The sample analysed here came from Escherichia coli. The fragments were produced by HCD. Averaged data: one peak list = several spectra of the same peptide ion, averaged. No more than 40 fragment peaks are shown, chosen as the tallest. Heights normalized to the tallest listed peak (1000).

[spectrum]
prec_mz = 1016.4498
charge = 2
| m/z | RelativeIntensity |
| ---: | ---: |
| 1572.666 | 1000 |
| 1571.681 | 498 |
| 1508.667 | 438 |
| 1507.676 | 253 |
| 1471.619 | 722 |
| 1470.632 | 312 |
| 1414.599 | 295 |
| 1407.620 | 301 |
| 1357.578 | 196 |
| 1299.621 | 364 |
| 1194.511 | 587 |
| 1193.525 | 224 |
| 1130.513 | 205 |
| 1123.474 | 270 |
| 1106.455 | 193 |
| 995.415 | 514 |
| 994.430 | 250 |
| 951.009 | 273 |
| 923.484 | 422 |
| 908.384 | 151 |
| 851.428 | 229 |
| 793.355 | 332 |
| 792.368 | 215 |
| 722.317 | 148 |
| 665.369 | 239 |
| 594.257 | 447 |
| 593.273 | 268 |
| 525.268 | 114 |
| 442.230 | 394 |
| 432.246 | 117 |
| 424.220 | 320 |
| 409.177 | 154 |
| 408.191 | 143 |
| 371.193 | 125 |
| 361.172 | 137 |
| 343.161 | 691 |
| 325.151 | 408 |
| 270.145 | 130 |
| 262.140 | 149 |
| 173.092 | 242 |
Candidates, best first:
- ATSTVTGGYAQSDAQGQM(ox)N(deam)K, confident
Explained intensity: 61% | Backbone bonds with an ion: 15 of 19
Matched peaks: 173.092 b2, 262.140 y2, 343.161 b4-H2O, 361.172 b4, 409.177 y3, 442.230 b5-H2O, 594.257 y5, 722.317 y6, 793.355 y7, 908.384 y8, 995.415 y9, 1106.455 y10-NH3, 1123.474 y10, 1130.513 y11-CH4SO, 1194.511 y11, 1357.578 y12, 1407.620 y14-CH4SO, 1414.599 y13, 1471.619 y14, 1508.667 y15-CH4SO, 1572.666 y15